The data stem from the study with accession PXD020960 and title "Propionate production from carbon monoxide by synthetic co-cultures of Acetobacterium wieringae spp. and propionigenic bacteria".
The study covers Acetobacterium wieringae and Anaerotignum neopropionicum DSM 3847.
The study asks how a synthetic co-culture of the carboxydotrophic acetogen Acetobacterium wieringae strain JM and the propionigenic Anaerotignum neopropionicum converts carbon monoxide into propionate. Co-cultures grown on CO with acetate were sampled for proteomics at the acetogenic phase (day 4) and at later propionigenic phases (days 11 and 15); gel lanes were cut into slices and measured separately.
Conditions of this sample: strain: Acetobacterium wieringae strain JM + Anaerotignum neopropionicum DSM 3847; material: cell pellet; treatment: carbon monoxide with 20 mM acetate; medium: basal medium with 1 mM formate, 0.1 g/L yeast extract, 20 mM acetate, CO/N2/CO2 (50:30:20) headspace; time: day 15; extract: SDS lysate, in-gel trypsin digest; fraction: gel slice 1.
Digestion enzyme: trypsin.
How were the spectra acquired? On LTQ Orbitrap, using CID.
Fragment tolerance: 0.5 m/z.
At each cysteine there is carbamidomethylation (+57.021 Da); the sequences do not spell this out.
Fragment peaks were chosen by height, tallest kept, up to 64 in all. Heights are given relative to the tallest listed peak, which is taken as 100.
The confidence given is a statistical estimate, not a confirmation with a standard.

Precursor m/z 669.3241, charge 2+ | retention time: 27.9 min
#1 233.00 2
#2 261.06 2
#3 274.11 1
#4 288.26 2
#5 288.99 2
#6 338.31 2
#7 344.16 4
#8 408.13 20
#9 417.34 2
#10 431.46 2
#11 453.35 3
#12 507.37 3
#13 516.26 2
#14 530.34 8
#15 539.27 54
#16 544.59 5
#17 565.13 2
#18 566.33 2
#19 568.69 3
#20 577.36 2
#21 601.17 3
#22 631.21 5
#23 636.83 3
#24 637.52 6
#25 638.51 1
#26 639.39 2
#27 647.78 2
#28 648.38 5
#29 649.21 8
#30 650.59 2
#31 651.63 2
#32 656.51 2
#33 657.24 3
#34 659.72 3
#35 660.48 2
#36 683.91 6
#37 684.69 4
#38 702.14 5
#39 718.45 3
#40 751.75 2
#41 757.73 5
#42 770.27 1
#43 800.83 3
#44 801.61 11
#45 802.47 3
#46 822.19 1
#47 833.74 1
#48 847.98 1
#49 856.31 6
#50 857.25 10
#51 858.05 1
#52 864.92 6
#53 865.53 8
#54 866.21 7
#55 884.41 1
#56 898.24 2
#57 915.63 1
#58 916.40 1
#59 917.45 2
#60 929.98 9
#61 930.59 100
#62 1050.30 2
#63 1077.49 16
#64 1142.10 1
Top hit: FIM[Oxidation]PDSDVELR, high
Modifications: oxidation on M3
Molecular formula: C58H92N14O20S
Error: +0.3 ppm
Share of listed intensity explained: 52%
Source protein: Cellulosome-anchoring protein (ancA_4, A0A136WF80)
Location: 1398-1408
Protein's organism: Anaerotignum neopropionicum
Order not fixed by the main ion series: F1-I2, P4-D5, V8-E9, L10-R11
Matched peaks: y2 = 288.26, y4 = 516.26, y5 = 631.21, y6 = 718.45, y8 = 930.59, y9 = 1077.49, y9++ = 539.27, b2 = 261.06, b3 = 408.13